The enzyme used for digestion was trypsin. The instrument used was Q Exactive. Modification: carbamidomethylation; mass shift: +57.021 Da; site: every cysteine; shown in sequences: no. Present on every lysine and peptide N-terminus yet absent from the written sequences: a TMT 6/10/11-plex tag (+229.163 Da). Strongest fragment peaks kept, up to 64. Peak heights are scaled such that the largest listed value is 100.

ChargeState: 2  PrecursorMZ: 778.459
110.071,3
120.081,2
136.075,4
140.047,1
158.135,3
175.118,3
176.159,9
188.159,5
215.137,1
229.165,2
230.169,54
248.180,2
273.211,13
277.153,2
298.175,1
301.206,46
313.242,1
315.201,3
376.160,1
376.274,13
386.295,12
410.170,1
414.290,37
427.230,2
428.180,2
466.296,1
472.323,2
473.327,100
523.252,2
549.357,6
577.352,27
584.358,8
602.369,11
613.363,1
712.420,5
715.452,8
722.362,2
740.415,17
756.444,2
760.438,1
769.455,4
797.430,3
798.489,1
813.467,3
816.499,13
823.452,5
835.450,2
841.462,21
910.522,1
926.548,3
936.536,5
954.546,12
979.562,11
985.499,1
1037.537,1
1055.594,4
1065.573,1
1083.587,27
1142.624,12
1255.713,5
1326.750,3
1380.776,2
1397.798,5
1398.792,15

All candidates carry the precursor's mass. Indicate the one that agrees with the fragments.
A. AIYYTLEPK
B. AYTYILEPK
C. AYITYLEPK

(A)
How many b and y ions does each candidate match? 15 for A, 9 for B and 11 for C.

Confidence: near certain
Identified fragments: 473.327 y(2); 230.169 intact tag; 301.206 b(1); 414.290 b(2); 1083.587 b(7); 577.352 b(3); 841.462 b(5); 740.415 b(4); 376.274 y(1); 273.211 a(1); 816.499 y(5); 954.546 b(6); 386.295 a(2); 1142.624 y(7); 602.369 y(3); 979.562 y(6); 715.452 y(4); 584.358 y(3)-H2O; 549.357 a(3); 823.452 b(5)-H2O; 936.536 b(6)-H2O; 712.420 a(4); 1255.713 y(8); 136.075 Imm-Y; 1055.594 a(7); 769.455 precursor-H2O 2+; 813.467 a(5); 926.548 a(6); 428.180 internal-YYT; 277.153 internal-IY; 410.170 internal-YYT-H2O; 798.489 y(5)-H2O; 215.137 internal-TL; 1065.573 b(7)-H2O